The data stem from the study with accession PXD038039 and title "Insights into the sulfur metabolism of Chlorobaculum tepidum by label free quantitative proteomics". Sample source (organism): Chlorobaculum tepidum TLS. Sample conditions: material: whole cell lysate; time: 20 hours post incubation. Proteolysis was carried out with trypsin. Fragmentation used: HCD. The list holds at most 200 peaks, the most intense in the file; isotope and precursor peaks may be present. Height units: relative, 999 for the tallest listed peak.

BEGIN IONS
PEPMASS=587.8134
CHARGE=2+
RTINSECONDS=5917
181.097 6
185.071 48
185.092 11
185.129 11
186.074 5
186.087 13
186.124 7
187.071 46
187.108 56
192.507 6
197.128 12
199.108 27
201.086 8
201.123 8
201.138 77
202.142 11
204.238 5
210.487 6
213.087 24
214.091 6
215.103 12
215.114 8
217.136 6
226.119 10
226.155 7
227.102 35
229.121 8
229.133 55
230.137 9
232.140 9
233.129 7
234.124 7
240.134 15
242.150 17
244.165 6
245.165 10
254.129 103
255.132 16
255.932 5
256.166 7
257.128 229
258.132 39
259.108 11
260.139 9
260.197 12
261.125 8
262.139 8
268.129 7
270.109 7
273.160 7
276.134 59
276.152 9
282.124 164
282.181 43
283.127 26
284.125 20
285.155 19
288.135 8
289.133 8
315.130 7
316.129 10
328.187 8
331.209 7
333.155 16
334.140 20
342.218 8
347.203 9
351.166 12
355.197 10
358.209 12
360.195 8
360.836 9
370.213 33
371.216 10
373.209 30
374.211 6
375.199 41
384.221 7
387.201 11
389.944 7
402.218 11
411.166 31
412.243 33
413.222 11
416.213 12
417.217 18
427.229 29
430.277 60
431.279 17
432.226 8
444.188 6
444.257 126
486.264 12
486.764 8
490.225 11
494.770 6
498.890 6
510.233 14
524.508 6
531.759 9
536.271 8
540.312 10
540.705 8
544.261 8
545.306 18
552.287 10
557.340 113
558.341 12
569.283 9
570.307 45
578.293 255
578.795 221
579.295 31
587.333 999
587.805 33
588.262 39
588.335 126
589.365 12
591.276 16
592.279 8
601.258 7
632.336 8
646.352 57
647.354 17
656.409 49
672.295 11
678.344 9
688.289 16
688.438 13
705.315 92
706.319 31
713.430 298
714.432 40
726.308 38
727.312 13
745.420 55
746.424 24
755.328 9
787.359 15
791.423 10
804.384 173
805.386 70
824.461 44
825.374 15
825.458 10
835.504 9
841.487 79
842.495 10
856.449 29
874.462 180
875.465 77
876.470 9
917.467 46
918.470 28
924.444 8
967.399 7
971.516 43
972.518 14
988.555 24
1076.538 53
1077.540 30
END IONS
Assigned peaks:
- 713.430: y7+
- 444.257: y4+
- 557.340: y5+
- 841.487: y8+
- 656.409: y6+
- 187.071: b2+
- 824.461: y8-NH3+
- 714.432: y7+ iso1
- 412.243: y8-H2O++
- 427.229: y4-NH3+
- 988.555: y9+
- 334.140: b3+
- 285.155: int. QGV
- 333.155: int. FQG
- 558.341: y5+ iso1
- 486.264: y9-NH3++
- 316.129: b3-H2O+
- 540.312: y5-NH3+
- 842.495: y8+ iso1
- 825.458: y8-NH3+ iso1
- 347.203: y3+
- 486.764: y9-NH3++ iso1
- 432.226: int. FQGV
- 601.258: b6-NH3+
- 444.188: b4-H2O+
Putative peptide: GEFQGVLPTAR
Estimated probability: 99%
Error: -1.7 ppm; Cleavages seen: 7 of 10; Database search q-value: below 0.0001; Protein: Uncharacterized protein (CT0681, Q8KEK7); Measured neutral mass: 1173.612 Da; Stretches of unproven order: G1-E2, T9-R11